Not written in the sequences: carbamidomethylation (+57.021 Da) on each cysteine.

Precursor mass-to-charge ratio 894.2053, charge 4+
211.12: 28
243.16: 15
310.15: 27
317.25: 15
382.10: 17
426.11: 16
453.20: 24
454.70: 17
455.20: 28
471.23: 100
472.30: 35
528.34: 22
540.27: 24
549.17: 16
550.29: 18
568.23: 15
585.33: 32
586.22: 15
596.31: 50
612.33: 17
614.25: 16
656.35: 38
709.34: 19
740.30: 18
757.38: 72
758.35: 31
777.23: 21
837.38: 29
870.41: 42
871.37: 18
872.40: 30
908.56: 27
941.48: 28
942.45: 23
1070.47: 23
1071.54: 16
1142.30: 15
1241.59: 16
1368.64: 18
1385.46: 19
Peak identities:
317.25 y3 +IGK
471.23 y5 +PG
585.33 y6 +N
656.35 y7 +A
757.38 y8 +T
870.41 y9 +L
941.48 y10 +A
1070.47 y11 +E
1368.64 y14 +QAV
243.16 b2 +EL
453.20 y5-H2O
568.23 y6-NH3
740.30 y8-NH3
540.27 b5-H2O
472.30 y5 iso1
586.22 y6 iso1
758.35 y8 iso1
871.37 y9 iso1
1071.54 y11 iso1
Putative IDs:
1. ELLSDYDFDGDNIPIVAGSALQAVEALTANPGIGK (highly likely)
PTMs: none | Molecular formula: C158H249N39O55 | Bond coverage: 10 of 34 | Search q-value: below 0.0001 | Protein match: Elongation factor Tu (tuf, Q118Z2) | Residues: 156-190 | Protein's organism: Trichodesmium erythraeum

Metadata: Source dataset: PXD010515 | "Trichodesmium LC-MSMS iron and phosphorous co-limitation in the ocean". Sample species: Trichodesmium erythraeum IMS101. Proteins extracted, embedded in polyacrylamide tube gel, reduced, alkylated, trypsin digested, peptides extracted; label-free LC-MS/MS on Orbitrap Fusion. Conditions of this sample: strain: IMS101. The proteins underwent trypsin digestion. Data acquired on Orbitrap Fusion. Fragments were measured at unit resolution, so match them within 0.5 m/z.